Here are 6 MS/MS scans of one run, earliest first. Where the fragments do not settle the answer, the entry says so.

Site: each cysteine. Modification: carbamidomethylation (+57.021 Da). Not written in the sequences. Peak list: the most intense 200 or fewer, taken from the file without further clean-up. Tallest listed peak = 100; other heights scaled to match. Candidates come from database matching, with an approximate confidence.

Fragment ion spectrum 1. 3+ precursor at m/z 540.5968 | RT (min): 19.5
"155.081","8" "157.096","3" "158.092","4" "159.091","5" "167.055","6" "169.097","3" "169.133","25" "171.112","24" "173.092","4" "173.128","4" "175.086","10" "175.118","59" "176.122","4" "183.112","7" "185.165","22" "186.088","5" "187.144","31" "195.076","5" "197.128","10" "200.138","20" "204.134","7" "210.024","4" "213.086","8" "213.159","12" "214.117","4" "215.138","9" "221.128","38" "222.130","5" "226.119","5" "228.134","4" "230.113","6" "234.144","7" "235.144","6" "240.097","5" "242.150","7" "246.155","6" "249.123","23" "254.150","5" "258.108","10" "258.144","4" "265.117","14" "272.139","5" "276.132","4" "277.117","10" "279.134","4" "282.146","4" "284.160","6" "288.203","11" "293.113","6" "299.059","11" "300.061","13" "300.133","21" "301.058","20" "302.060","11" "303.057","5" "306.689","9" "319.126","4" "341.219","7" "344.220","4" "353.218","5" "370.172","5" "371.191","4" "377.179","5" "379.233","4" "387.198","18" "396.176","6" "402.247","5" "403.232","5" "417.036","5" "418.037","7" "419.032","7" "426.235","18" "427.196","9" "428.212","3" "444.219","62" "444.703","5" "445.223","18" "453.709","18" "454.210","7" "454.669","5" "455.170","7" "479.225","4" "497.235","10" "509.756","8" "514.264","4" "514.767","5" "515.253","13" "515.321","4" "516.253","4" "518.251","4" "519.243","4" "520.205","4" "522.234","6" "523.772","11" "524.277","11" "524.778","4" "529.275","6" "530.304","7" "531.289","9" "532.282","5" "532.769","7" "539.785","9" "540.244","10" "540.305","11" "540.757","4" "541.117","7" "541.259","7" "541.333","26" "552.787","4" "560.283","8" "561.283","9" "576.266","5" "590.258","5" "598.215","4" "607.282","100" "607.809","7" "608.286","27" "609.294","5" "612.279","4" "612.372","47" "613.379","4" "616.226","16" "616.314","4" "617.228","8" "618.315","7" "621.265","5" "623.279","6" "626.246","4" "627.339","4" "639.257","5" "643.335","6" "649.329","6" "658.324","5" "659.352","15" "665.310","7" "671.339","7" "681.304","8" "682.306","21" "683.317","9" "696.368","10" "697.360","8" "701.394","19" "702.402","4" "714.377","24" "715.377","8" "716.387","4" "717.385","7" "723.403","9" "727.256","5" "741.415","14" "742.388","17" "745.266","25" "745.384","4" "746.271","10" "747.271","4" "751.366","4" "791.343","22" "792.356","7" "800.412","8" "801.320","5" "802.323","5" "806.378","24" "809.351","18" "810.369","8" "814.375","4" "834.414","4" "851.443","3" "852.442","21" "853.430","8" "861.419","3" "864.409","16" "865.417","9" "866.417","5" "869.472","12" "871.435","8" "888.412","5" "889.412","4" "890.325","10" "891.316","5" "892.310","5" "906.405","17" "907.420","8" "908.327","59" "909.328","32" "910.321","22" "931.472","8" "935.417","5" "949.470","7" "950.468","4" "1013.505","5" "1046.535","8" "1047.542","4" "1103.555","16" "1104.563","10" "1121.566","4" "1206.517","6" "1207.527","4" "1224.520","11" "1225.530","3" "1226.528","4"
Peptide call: AKPVSSGSPW[+15.9949]YGPDR, leaning
Precursor neutral mass: 1618.769 Da
Assignments:
| m/z | ion |
|---|---|
| 158.092 | y1-NH3 |
| 159.091 | imm W |
| 175.118 | y1 |
| 176.122 | y1 isotope |
| 183.112 | b2-NH3 |
| 200.138 | b2 |
| 242.150 | b5^2 |
| 284.160 | int(PVS) |
| 319.126 | int(SSGS) |
| 370.172 | y3-NH3 |
| 371.191 | int(PVSS) |
| 379.233 | b4-NH3 |
| 387.198 | y3 |
| 396.176 | y6-H2O^2 |
| 427.196 | y4-NH3 |
| 428.212 | int(PVSSG) |
| 444.219 | y4 |
| 444.703 | y7-H2O^2 |
| 445.223 | y4 isotope |
| 453.709 | y7^2 |
| 454.210 | y7^2 isotope |
| 590.258 | y5-NH3 |
| 607.282 | y5 |
| 608.286 | y5 isotope |
| 609.294 | y5 2nd isotope |
| 627.339 | b7 |
| 696.368 | b8-H2O |
| 714.377 | b8 |
| 715.377 | b8 isotope |
| 716.387 | b8 2nd isotope |
| 791.343 | y6-H2O |
| 809.351 | y6 |
| 906.405 | y7 |
| 1013.505 | b10 |
| 1206.517 | y11-H2O |
| 1207.527 | y11-H2O isotope |
| 1224.520 | y11 |
| 1225.530 | y11 isotope |
| 1226.528 | y11 2nd isotope |

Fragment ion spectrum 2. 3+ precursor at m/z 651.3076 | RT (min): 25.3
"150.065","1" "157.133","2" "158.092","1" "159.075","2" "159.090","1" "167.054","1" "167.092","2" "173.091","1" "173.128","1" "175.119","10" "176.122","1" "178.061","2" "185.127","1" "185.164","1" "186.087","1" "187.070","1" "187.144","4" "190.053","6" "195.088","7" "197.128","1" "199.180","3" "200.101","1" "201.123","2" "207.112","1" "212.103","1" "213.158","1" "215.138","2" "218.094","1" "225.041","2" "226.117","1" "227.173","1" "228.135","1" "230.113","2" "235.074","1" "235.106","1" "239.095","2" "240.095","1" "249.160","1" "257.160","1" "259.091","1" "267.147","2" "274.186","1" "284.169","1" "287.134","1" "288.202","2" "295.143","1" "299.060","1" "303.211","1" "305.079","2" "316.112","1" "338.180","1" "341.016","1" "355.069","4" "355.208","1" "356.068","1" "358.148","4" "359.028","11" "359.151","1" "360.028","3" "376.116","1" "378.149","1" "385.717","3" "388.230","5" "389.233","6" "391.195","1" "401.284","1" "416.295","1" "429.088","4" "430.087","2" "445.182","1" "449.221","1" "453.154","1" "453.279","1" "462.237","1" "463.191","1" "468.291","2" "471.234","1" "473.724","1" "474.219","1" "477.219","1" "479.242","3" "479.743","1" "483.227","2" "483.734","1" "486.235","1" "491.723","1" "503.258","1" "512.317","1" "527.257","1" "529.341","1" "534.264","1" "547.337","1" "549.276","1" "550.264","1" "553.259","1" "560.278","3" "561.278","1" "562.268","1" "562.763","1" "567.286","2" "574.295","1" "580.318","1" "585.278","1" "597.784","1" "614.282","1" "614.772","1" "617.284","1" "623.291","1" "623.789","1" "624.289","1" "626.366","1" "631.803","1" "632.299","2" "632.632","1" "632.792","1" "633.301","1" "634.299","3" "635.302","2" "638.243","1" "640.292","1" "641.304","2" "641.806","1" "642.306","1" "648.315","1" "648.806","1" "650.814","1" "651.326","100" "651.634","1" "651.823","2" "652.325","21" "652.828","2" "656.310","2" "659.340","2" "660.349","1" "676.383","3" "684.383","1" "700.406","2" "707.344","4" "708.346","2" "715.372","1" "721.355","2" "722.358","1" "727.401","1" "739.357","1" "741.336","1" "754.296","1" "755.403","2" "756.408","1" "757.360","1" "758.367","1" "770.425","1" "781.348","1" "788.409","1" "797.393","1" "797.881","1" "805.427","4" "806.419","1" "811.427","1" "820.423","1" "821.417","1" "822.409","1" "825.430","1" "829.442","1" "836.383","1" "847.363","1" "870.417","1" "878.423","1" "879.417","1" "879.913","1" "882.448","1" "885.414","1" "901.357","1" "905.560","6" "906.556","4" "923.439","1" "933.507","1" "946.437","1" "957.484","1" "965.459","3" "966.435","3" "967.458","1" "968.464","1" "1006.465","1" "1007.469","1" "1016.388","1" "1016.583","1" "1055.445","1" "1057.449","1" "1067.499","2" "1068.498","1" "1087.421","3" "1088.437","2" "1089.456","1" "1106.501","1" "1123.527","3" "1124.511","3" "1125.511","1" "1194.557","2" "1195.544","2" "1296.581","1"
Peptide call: GHYLN[+0.9840]ATAGTCEEMIKR, doubtful
Precursor neutral mass: 1950.901 Da
Assignments:
| m/z | ion |
|---|---|
| 158.092 | y1-NH3 |
| 167.092 | a2 |
| 175.119 | y1 |
| 176.122 | y1 isotope |
| 195.088 | b2 |
| 212.103 | int(TAG-H2O) |
| 230.113 | int(TAG) |
| 303.211 | y2 |
| 358.148 | b3 |
| 359.151 | b3 isotope |
| 416.295 | y3 |
| 471.234 | b4 |
| 474.219 | y7-H2O^2 |
| 483.227 | y7^2 |
| 547.337 | y4 |
| 553.259 | y9-H2O^2 |
| 562.268 | y9^2 |
| 597.784 | y10^2 |
| 632.299 | y16^3 |
| 632.632 | y16^3 isotope |
| 648.315 | y11^2 |
| 676.383 | y5 |
| 741.336 | y13^2 |
| 788.409 | y6-NH3 |
| 797.881 | y14^2 |
| 805.427 | y6 |
| 870.417 | y15-H2O^2 |
| 879.417 | y15^2 |
| 879.913 | y15^2 isotope |
| 965.459 | y7 |
| 1106.501 | y9-NH3 |
| 1123.527 | y9 |
| 1194.557 | y10 |

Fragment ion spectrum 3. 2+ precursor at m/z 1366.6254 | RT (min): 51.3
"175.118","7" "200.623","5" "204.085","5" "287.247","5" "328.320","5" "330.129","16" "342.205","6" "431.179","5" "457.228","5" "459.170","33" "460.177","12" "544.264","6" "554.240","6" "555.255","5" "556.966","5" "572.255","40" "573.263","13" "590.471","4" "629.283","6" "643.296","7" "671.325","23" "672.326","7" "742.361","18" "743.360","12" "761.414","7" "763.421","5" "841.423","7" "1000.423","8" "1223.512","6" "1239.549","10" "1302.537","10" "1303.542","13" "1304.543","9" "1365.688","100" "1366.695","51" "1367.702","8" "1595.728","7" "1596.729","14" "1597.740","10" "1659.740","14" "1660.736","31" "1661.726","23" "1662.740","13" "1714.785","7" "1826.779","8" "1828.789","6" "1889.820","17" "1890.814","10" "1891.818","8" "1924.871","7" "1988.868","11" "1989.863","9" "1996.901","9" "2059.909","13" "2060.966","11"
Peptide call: DDVELVAVN[+0.9840]DPFISTDYM[+15.9949]TYMFK selected as M+2, fairly confident
Monoisotopic mass: 2729.2128 Da; Precursor neutral mass: 2731.236 Da (M+2 peak); Order not shown by the fragments: D1-V3, N9-D10, P11-I13, S14-K23
Assignments:
| m/z | ion |
|---|---|
| 330.129 | b3 |
| 342.205 | int(VEL) |
| 431.179 | a4 |
| 457.228 | int(DVEL) |
| 459.170 | b4 |
| 460.177 | b4 isotope |
| 544.264 | a5 |
| 554.240 | b5-H2O |
| 572.255 | b5 |
| 573.263 | b5 isotope |
| 671.325 | b6 |
| 672.326 | b6 isotope |
| 742.361 | b7 |
| 743.360 | b7 isotope |
| 841.423 | b8 |
| 1302.537 | y10 |
| 1303.542 | y10 isotope |
| 1304.543 | y10 2nd isotope |
| 1659.740 | y13 |
| 1660.736 | y13 isotope |
| 1661.726 | y13 2nd isotope |
| 1662.740 | y13 3rd isotope |
| 1714.785 | b16-NH3 |
| 1924.871 | y16-CH4SO |
| 1988.868 | y16 |
| 1989.863 | y16 isotope |
| 2059.909 | y17 |

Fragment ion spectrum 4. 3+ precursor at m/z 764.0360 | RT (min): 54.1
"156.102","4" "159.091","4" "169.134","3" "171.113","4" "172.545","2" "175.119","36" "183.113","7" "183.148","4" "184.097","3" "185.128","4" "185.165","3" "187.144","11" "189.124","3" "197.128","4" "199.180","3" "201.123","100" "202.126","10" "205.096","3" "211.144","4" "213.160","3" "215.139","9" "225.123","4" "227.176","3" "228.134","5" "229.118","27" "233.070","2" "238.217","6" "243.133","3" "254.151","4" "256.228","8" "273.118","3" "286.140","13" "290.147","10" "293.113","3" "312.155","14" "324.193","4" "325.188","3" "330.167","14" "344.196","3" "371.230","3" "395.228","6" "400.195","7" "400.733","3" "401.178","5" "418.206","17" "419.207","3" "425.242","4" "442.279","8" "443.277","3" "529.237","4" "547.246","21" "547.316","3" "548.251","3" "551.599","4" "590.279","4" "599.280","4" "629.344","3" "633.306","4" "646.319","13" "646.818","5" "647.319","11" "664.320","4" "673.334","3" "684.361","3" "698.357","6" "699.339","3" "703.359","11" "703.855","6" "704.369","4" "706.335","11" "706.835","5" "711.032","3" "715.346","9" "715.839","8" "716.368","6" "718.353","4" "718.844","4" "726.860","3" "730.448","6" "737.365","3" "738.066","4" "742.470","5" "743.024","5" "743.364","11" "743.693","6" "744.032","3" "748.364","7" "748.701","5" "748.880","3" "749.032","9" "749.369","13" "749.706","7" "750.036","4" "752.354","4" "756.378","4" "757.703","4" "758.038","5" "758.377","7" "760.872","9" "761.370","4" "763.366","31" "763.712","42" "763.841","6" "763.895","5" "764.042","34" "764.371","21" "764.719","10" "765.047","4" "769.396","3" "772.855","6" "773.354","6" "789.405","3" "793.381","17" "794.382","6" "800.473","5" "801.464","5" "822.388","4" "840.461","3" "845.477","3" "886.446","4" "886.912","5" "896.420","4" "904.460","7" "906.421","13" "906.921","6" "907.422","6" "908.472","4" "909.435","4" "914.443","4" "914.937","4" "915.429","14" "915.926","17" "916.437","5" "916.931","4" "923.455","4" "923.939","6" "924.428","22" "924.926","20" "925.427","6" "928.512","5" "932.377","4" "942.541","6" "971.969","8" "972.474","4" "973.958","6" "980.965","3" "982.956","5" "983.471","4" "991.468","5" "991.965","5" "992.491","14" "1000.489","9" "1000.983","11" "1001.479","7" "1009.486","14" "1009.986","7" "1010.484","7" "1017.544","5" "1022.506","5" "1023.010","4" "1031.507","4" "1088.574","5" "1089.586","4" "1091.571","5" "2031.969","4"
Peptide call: DITLGFVDLLRDDFVEQDR plus an aluminium ion in place of three protons (+23.958 Da), site not determined, fairly confident
Precursor neutral mass: 2289.086 Da
Assignments:
| m/z | ion |
|---|---|
| 171.113 | int(LG) |
| 175.119 | y1 |
| 187.144 | int(IT-CO) |
| 197.128 | int(IT-H2O) |
| 199.180 | int(LL-CO) |
| 201.123 | a2 |
| 202.126 | a2 isotope |
| 205.096 | int(GF) |
| 215.139 | int(IT) |
| 227.176 | int(LL) |
| 229.118 | b2 |
| 273.118 | y2-NH3 |
| 290.147 | y2 |
| 312.155 | b3-H2O |
| 330.167 | b3 |
| 400.195 | y3-H2O |
| 401.178 | y3-NH3 |
| 418.206 | y3 |
| 419.207 | y3 isotope |
| 425.242 | b4-H2O |
| 529.237 | y4-H2O |
| 547.246 | y4 |
| 548.251 | y4 isotope |
| 590.279 | y9^2 |
| 646.319 | y5 |
| 647.319 | y5 isotope |
| 703.359 | y11^2 |
| 703.855 | y11^2 isotope |
| 764.042 | precursor^3 |
| 764.371 | precursor^3 isotope |
| 772.855 | y12^2 |
| 773.354 | y12^2 isotope |
| 793.381 | y6 |
| 794.382 | y6 isotope |
| 822.388 | y13^2 |
| 886.912 | y14-H2O^2 |
| 915.429 | y15-H2O^2 |
| 915.926 | y15-NH3^2 |
| 924.428 | y15^2 |
| 924.926 | y15^2 isotope |
| 925.427 | y15^2 2nd isotope |
| 971.969 | y16-H2O^2 |
| 972.474 | y16-H2O^2 isotope |
| 980.965 | y16^2 |
| 1022.506 | y17-H2O^2 |
| 1023.010 | y17-H2O^2 isotope |
| 1031.507 | y17^2 |

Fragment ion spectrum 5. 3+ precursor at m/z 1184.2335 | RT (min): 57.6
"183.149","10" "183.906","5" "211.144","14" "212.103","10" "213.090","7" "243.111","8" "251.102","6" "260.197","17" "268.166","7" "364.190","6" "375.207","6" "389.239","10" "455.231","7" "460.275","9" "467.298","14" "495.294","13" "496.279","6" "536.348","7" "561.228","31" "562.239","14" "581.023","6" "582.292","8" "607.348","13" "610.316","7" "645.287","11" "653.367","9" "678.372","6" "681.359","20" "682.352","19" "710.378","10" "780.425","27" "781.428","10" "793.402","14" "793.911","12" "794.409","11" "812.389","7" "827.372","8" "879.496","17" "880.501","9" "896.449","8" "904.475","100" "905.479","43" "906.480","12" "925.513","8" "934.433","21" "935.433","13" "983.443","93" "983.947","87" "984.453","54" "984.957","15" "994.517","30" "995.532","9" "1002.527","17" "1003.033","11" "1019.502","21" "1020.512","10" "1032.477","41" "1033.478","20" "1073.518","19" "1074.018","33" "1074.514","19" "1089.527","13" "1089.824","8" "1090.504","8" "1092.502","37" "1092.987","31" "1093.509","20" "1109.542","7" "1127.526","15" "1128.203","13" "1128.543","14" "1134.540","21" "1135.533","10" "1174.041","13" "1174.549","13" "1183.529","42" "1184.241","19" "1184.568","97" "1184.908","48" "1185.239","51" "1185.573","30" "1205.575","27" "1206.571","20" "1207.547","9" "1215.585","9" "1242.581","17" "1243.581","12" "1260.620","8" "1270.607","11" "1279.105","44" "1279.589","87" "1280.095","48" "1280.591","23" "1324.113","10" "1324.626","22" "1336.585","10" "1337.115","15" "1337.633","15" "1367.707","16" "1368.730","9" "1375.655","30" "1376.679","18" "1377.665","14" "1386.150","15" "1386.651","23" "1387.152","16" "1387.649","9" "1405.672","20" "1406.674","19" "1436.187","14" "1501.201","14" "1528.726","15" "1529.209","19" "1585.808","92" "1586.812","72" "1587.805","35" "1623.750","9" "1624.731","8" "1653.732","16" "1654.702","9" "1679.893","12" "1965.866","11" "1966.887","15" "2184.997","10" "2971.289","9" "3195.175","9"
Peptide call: VAGGPLGEVVDPLYPGGSFDPLGLADDPEAFAELK with a calcium ion in place of two protons (+37.947 Da); the site is not settled, fairly confident
Precursor neutral mass: 3549.679 Da
Assignments:
| m/z | ion |
|---|---|
| 183.149 | int(PL-CO) |
| 211.144 | int(PL) |
| 212.103 | int(GGP) |
| 260.197 | y2 |
| 268.166 | int(GPL) |
| 389.239 | y3 |
| 460.275 | y4 |
| 467.298 | a6 |
| 495.294 | b6 |
| 496.279 | int(PLGEV) |
| 607.348 | y5 |
| 645.287 | int(PEAFAE) |
| 678.372 | y6 |
| 681.359 | b8 |
| 780.425 | b9 |
| 781.428 | b9 isotope |
| 793.402 | y15^2 |
| 793.911 | y15^2 isotope |
| 794.409 | y15^2 2nd isotope |
| 879.496 | b10 |
| 880.501 | b10 isotope |
| 904.475 | y8 |
| 905.479 | y8 isotope |
| 906.480 | y8 2nd isotope |
| 934.433 | y17-H2O^2 |
| 994.517 | b11 |
| 1019.502 | y9 |
| 1020.512 | y9 isotope |
| 1092.502 | y21^2 |
| 1127.526 | y33^3 |
| 1134.540 | y10 |
| 1174.041 | y22^2 |
| 1174.549 | y22^2 isotope |
| 1184.241 | precursor^3 |
| 1205.575 | y11 |
| 1206.571 | y11 isotope |
| 1279.105 | y24^2 |
| 1336.585 | y25^2 |
| 1367.707 | b14 |
| 1375.655 | y13 |
| 1386.150 | y26^2 |
| 1386.651 | y26^2 isotope |
| 1387.152 | y26^2 2nd isotope |
| 1387.649 | y26^2 3rd isotope |
| 1528.726 | y29^2 |
| 1585.808 | y15 |
| 1586.812 | y15 isotope |
| 1587.805 | y15 2nd isotope |
| 1965.866 | b20 |

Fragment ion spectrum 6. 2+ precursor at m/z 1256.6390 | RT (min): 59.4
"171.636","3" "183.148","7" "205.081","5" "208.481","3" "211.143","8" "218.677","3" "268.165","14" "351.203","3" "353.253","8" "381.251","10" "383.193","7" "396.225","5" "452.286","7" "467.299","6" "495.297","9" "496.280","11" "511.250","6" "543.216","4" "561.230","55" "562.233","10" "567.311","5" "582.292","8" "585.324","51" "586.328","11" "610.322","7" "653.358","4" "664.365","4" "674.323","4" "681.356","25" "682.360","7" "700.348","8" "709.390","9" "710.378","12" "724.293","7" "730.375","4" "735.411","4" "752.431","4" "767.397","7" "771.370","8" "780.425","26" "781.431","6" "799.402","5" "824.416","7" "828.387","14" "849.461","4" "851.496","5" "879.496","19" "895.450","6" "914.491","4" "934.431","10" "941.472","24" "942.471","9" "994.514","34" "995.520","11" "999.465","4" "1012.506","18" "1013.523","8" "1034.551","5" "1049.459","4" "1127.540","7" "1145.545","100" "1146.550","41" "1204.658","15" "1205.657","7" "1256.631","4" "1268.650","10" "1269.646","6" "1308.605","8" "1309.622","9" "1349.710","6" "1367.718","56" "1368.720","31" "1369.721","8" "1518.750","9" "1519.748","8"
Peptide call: VAGGPLGEVVDPLYPGGSFDPLGLAD, fairly confident
Monoisotopic mass: 2511.2533 Da; Precursor neutral mass: 2511.263 Da; Order not shown by the fragments: V1-L6, G7-E8, P12-L13, P15-F19, P21-L24, A25-D26
Assignments:
| m/z | ion |
|---|---|
| 183.148 | int(PL-CO) |
| 205.081 | y2 |
| 211.143 | int(PL) |
| 268.165 | int(GPL) |
| 381.251 | int(PLGL) |
| 383.193 | int(DPLG) |
| 452.286 | int(PLGLA) |
| 467.299 | a6 |
| 495.297 | b6 |
| 561.230 | int(PGGSFD) |
| 562.233 | int(PGGSFD) isotope |
| 567.311 | y6-H2O |
| 585.324 | y6 |
| 586.328 | y6 isotope |
| 653.358 | a8 |
| 681.356 | b8 |
| 682.360 | b8 isotope |
| 700.348 | y7 |
| 752.431 | a9 |
| 780.425 | b9 |
| 781.431 | b9 isotope |
| 851.496 | a10 |
| 879.496 | b10 |
| 994.514 | b11 |
| 995.520 | b11 isotope |
| 1127.540 | y12-H2O |
| 1145.545 | y12 |
| 1146.550 | y12 isotope |
| 1204.658 | b13 |
| 1205.657 | b13 isotope |
| 1256.631 | precursor^2 |
| 1308.605 | y13 |
| 1349.710 | b14-H2O |
| 1367.718 | b14 |
| 1368.720 | b14 isotope |
| 1369.721 | b14 2nd isotope |
| 1518.750 | y15 |
| 1519.748 | y15 isotope |

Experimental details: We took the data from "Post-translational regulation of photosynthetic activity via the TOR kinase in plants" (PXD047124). Origin (species): Nicotiana benthamiana. The study asks how TOR kinase regulates the chloroplast ppGpp synthase RSH3. Proteomic runs in Nicotiana benthamiana leaves test proximity labelling of proteins by TurboID-LST8 against a TurboID-YFP control (with or without co-expressed RSH3-GFP, 30 min or 2 h biotin). They also map phosphosites on immunoprecipitated RSH3 N-terminal region-GFP after TOR inhibition with AZD-8055 or a mock control. Sample details: material: leaf; treatment: biotin labelling; time: 30 min; extract: streptavidin enrichment of biotinylated proteins. The digesting enzyme was trypsin. For these measurements the instrument was Q Exactive and fragmentation was done by HCD.